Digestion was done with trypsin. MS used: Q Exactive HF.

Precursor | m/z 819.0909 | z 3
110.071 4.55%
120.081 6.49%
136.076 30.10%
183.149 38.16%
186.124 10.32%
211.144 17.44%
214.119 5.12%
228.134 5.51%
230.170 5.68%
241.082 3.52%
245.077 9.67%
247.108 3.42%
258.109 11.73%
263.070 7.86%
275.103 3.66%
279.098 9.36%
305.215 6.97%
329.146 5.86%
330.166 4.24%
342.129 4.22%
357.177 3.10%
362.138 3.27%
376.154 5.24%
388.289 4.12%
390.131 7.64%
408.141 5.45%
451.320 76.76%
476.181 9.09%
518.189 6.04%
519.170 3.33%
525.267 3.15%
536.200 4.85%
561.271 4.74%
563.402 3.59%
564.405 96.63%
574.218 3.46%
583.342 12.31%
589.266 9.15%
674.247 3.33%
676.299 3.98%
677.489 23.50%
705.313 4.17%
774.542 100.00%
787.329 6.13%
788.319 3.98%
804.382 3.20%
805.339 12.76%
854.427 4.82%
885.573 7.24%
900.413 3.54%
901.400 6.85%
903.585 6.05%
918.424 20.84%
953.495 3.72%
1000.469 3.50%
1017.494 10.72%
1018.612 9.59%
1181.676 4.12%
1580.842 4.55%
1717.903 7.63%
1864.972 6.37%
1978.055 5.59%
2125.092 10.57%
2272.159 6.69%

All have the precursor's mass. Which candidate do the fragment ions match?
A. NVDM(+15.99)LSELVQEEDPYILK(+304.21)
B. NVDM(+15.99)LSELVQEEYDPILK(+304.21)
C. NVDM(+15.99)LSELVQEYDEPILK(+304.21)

C; NVDM(+15.99)LSELVQEYDEPILK(+304.21). How many b and y ions match? 12 for A, 13 for B and 15 for C.

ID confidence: very strong
Peak assignments: 136.076 [imm(Y)], 183.149 [internal PI-CO], 186.124 [a2], 211.144 [internal PI], 214.119 [b2], 228.134 [internal VQ], 245.077 [internal DE], 258.109 [internal QE], 263.070 [internal DM(+15.99)], 279.098 [internal YD], 305.215 [cleaved tag], 329.146 [b3], 330.166 [internal LSE], 342.129 [internal DEP], 357.177 [internal VQE], 362.138 [internal VDM(+15.99)], 376.154 [internal DM(+15.99)L], 390.131 [internal EYD-H2O], 408.141 [internal EYD], 451.320 [y1], 476.181 [b4], 525.267 [b5-CH4SO], 536.200 [internal QEYD], 561.271 [a5], 564.405 [y2], 589.266 [b5], 676.299 [b6], 677.489 [y3], 774.542 [y4], 787.329 [b7-H2O], 788.319 [b7-NH3], 805.339 [b7], 854.427 [b8-CH4SO], 885.573 [y5-H2O], 900.413 [b8-H2O], 901.400 [b8-NH3], 903.585 [y5], 918.424 [b8], 953.495 [b9-CH4SO], 1000.469 [b9-NH3], 1017.494 [b9], 1018.612 [y6], 1181.676 [y7]